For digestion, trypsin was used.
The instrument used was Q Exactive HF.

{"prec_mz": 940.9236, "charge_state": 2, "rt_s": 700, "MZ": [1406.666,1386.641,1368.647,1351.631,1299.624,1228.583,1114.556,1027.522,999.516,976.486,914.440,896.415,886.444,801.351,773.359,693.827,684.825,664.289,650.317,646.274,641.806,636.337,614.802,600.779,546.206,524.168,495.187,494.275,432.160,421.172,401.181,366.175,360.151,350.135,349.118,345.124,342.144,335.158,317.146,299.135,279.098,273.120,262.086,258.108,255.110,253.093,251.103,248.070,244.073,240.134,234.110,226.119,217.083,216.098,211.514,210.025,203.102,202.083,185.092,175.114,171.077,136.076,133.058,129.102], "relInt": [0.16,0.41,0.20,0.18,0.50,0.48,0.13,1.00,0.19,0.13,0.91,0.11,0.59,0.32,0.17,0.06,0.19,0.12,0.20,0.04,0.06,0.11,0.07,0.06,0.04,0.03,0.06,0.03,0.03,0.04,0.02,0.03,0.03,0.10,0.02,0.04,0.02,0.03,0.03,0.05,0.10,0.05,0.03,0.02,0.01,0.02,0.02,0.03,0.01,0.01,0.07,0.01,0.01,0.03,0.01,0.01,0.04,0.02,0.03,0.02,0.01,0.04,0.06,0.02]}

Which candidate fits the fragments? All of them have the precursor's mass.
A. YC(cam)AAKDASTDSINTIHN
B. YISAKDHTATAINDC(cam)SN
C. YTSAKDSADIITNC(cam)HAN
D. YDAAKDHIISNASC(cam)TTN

D: YDAAKDHIISNASC(cam)TTN. The number of matched b and y ions is 0 for A, 0 for B, 0 for C and 17 for D.

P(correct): 0.99
Matched peaks:
  136.076 Y immonium
  185.092 TT-H2O internal
  202.083 SN internal
  203.102 TT internal
  216.098 y2-H2O
  217.083 y2-NH3
  234.110 y2
  244.073 C(cam)T-H2O internal
  248.070 SC(cam) internal
  251.103 a2
  253.093 DH internal
  255.110 SNA-H2O internal
  258.108 DAA internal
  262.086 C(cam)T internal
  273.120 SNA internal
  279.098 b2
  317.146 y3-H2O
  335.158 y3
  349.118 SC(cam)T internal
  350.135 b3
  360.151 SNAS internal
  366.175 DHI internal
  421.172 b4
  494.275 KDHI internal
  495.187 y4
  600.779 y11-NH3^2
  614.802 b11^2
  641.806 b12-NH3^2
  646.274 b6-H2O
  650.317 b12^2
  664.289 b6
  684.825 b13-H2O^2
  693.827 b13^2
  773.359 a7
  801.351 b7
  886.444 a8
  896.415 b8-H2O
  914.440 b8
  1027.522 b9
  1114.556 b10
  1228.583 b11
  1299.624 b12
  1368.647 b13-H2O
  1386.641 b13